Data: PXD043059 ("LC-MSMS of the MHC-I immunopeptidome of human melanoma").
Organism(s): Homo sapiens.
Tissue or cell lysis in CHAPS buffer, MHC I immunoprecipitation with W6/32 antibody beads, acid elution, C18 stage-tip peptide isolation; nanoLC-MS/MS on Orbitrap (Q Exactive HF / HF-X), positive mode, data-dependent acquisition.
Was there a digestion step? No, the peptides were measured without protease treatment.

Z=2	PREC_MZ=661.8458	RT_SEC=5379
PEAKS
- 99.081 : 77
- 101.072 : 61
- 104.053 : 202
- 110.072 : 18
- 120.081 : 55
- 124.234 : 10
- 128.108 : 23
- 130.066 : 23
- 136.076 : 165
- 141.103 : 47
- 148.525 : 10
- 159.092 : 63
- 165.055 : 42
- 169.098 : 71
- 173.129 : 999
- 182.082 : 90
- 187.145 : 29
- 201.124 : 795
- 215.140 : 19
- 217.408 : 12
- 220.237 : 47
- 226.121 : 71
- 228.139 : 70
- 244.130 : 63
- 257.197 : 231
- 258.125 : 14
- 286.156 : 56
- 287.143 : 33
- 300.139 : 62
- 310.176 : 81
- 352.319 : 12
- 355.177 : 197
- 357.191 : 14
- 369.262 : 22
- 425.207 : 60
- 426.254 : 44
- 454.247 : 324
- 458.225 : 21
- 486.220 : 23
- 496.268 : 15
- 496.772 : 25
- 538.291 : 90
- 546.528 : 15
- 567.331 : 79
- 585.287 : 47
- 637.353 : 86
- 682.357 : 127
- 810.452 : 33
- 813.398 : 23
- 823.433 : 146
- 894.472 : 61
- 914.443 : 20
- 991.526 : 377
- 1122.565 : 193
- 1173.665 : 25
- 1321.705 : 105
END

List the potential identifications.
TVMPAWVIDKY
ID confidence: very high

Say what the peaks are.
y1 182.082 | y2 310.176 | y3 425.207 | y4 538.291 | y5 637.353 | y6 823.433 | y7 894.472 | y8 991.526 | y8 2+ 496.268 | y9 1122.565 | b2 201.124 | a2 173.129 | internal PA-CO 141.103 | internal PA 169.098 | internal DK 244.130 | internal AW 258.125 | internal WV 286.156 | internal MPA 300.139 | internal PAW 355.177 | internal AWV 357.191 | internal PAWV 454.247 | internal MPAW 486.220 | internal PAWVI 567.331 | internal PAWVID 682.357 | Imm-M 104.053 | Imm-Y 136.076 | Imm-W 159.092

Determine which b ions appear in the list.
b2.

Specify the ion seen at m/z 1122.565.
The annotation at m/z 1122.565 is y9, which stands for the last 9 residues (MPAWVIDKY), charge 1+.

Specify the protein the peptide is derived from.
NAD(P)H oxidoreductase RTN4IP1, mitochondrial (RTN4IP1, Q8WWV3), residues 41 to 51.

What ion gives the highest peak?
The peak at m/z 173.129 is the ion a2, which here means the first 2 residues (TV), charge 1+, minus CO.